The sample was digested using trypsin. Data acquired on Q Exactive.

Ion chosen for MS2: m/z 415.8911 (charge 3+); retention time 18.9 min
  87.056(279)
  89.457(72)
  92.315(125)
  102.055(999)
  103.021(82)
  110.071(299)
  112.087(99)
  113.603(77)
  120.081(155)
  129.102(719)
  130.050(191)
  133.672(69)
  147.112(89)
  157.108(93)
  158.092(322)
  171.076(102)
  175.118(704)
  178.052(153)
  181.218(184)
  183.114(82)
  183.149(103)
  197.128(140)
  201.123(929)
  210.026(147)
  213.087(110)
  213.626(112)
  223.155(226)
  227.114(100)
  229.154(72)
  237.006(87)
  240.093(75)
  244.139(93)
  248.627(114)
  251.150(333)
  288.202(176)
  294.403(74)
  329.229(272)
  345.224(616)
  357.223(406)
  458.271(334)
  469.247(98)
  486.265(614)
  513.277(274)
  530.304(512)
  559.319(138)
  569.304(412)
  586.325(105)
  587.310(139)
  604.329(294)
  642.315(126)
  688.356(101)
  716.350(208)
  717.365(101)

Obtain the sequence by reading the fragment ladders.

The neutral mass is 1244.651 Da for the 3+ precursor at m/z 415.8911.

y ladder, read from the C-terminal end, beginning with water plus a proton (19.018):
y1 175.118: +156.100 = R
y2 288.202: +113.084 = L/I
y3 345.224: +57.022 = G
y5 530.304: +185.080 = a mass that would fit A + N, or G + Q
From the final y ion to the whole peptide (MH+): 715.35 = residues left unassigned

The b ions, taken from the N-terminus, build up from a proton (1.007):
b2 244.139: +243.132 = a mass that would fit D + K, or R + S
b3 357.223: +113.084 = L/I
b4 486.265: +129.042 = E
b5 587.310: +101.045 = T
b6 716.350: +129.040 = E

What the steps support is <gap 243.132>LETE<gap 185.080>GLR; they leave the rest open. L = Leu or Ile.

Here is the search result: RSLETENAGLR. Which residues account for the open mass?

243.132 = RS (calculated 243.133)
185.080 = NA (calculated 185.080)
The whole peptide comes to 1244.647 Da, against 1244.651 measured.

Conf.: 99%
What each peak is: [(175.118, "y1"), (288.202, "y2"), (345.224, "y3"), (530.304, "y5"), (244.139, "b2"), (357.223, "b3"), (486.265, "b4"), (587.310, "b5"), (716.350, "b6"), (157.108, "y1-H2O"), (158.092, "y1-NH3"), (513.277, "y5-NH3"), (642.315, "y6-NH3"), (227.114, "b2-NH3"), (569.304, "b5-H2O"), (329.229, "a3"), (458.271, "a4"), (559.319, "a5"), (688.356, "a6"), (183.114, "int(SL-H2O)"), (201.123, "int(SL)"), (87.056, "imm(N)"), (102.055, "imm(E)"), (112.087, "imm(R-NH3)")]